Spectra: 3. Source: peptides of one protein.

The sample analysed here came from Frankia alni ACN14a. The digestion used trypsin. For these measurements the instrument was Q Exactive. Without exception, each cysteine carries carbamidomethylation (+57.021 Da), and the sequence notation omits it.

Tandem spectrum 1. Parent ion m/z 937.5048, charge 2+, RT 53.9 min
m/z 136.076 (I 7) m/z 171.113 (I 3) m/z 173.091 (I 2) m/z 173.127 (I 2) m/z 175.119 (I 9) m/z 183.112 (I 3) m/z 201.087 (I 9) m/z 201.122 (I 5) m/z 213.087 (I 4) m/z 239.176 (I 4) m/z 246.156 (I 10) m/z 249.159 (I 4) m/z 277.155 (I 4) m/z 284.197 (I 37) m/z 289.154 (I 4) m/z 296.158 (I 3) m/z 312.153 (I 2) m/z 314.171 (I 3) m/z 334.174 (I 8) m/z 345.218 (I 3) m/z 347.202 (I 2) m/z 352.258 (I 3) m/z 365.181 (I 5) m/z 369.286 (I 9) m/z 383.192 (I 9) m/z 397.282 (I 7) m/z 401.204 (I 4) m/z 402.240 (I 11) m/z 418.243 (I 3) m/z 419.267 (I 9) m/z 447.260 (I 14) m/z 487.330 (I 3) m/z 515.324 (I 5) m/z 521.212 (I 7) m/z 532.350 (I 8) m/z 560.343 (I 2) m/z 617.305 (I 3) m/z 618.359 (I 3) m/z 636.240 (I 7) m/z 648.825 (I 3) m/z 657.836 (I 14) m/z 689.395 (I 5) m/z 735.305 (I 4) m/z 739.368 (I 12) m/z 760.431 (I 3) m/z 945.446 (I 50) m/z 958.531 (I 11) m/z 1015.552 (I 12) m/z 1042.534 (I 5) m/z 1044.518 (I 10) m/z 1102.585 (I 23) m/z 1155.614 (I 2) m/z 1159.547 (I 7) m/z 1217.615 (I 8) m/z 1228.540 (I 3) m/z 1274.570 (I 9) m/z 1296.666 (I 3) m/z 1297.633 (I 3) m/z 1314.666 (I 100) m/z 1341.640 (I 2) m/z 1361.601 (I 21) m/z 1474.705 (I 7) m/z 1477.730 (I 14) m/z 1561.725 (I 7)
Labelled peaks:
mz,ion
175.12,y1 +R
347.20,y3 +AT
418.24,y4 +A
618.36,y6 +SL
689.40,y7 +A
760.43,y8 +A
958.53,y10 +PT
1015.55,y11 +G
1102.59,y12 +S
1217.62,y13 +D
1314.67,y14 +P
657.84,y14++
1477.73,y15 +Y
739.37,y15++
171.11,b2 +LG
284.20,b3 +L
397.28,b4 +L
560.34,b5 +Y
1296.67,y14-H2O
1297.63,y14-NH3
648.83,y14-H2O++
369.29,a4
532.35,a5
173.09,internal-TA
173.13,internal-SL-CO
183.11,internal-SL-H2O
201.12,internal-SL
213.09,internal-PD
249.16,internal-LY-CO
277.16,internal-LY
447.26,internal-GLLY
136.08,imm(Y)
Hits:
#1 LGLLYPDSGPTAASLAATR (prob. 0.99)
Looks chimeric with: EALSLSDDVPLVDCDAR/2 at m/z 937.95, with b2 201.09, y2 246.16, b3 314.17, b4 401.20, y4 521.21, y5 636.24, y6 735.31, y8 945.45, y9 1044.52, y10 1159.55, y11 1274.57, y12 1361.60, y14 1561.73

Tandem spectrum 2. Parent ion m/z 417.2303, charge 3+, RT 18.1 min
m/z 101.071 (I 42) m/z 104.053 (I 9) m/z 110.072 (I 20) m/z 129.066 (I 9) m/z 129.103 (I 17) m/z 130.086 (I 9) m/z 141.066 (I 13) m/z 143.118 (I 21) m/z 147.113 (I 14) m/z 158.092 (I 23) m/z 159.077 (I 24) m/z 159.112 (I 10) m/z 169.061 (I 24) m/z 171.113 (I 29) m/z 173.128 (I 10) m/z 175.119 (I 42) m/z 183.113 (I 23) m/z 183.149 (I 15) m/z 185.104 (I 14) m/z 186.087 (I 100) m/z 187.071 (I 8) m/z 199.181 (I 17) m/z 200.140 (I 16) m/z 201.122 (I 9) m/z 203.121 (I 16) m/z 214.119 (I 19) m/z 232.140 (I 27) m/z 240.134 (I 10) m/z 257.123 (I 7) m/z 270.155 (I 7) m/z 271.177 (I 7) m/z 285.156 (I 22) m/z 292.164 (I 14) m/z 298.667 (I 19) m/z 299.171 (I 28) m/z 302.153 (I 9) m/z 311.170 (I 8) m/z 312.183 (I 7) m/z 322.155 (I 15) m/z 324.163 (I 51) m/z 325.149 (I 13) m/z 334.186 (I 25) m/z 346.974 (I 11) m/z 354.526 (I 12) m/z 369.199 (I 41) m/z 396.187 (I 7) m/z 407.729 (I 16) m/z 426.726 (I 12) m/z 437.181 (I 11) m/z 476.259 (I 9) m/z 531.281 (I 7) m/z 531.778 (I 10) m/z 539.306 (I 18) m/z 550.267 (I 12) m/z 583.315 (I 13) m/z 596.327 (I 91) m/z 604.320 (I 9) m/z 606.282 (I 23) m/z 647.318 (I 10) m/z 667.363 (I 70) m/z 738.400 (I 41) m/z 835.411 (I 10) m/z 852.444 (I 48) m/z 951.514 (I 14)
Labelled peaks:
mz,ion
175.12,y1 +R
232.14,y2 +G
369.20,y3 +H
185.10,y3++
539.31,y5 +GI
270.16,y5++
596.33,y6 +G
298.67,y6++
667.36,y7 +A
334.19,y7++
738.40,y8 +A
852.44,y9 +N
426.73,y9++
951.51,y10 +V
476.26,y10++
171.11,b2 +IG
299.17,b3 +Q
583.32,b6 +VNA
158.09,y1-NH3
835.41,y9-NH3
531.78,y11-NH3++
143.12,a2
271.18,a3
129.07,internal-AG
186.09,internal-GQ
214.12,internal-VN
257.12,internal-NAA
285.16,internal-GQV
101.07,imm(Q)
110.07,imm(H)
Hits:
#1 IGQVNAAGGIHGR (prob. 0.99)

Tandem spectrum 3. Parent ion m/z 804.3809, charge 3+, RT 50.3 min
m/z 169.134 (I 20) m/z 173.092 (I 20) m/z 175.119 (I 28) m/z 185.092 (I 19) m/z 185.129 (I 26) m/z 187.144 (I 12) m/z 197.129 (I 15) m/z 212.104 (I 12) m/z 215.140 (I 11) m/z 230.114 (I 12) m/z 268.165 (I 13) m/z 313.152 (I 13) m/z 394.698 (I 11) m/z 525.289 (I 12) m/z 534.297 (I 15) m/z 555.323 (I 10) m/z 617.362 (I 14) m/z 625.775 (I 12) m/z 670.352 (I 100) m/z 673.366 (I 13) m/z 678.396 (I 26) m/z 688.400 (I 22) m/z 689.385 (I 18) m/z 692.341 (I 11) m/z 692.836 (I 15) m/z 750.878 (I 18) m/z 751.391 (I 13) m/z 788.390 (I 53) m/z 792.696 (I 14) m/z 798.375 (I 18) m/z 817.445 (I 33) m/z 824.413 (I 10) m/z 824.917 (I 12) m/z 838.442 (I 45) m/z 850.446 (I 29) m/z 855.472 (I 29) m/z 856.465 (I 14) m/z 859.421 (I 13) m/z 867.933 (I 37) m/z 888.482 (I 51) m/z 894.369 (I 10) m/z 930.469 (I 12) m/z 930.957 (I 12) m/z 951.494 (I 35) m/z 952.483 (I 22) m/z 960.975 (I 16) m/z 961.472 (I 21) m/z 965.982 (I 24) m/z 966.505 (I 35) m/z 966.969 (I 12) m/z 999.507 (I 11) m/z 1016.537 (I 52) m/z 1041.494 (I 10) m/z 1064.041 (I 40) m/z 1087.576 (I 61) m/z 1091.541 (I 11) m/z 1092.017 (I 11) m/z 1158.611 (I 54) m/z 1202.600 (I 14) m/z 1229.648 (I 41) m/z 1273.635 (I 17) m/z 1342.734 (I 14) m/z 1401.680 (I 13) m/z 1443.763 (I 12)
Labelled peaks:
mz,ion
175.12,y1 +R
678.40,y6
850.45,y8 +GD
951.49,y9 +T
1202.60,y11 +NH
1273.64,y12 +A
1401.68,y13 +Q
750.88,y14++ +V
824.41,y15++ +F
867.93,y16++ +S
960.98,y17++ +W
230.11,b2 +QT
692.34,y13-H2O++
692.84,y13-NH3++
859.42,y16-NH3++
212.10,b2-H2O
313.15,b3-H2O
894.37,b16-NH3++
798.38,parent-H2O+++
824.92,y15++ iso1
961.47,y17++ iso1
Hits:
#1 QTTCWSFVQANHTGDAFSVVR (prob. 0.99)

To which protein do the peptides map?
Leu/Ile/Val-binding protein (LIV-BP) (FRAAL3554, Q0RJW3).

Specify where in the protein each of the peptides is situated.
LGLLYPDSGPTAASLAATR (8-26), IGQVNAAGGIHGR (33-45), QTTCWSFVQANHTGDAFSVVR (335-355).

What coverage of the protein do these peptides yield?
The peptides include 53 of the 369 residues of the protein (14%).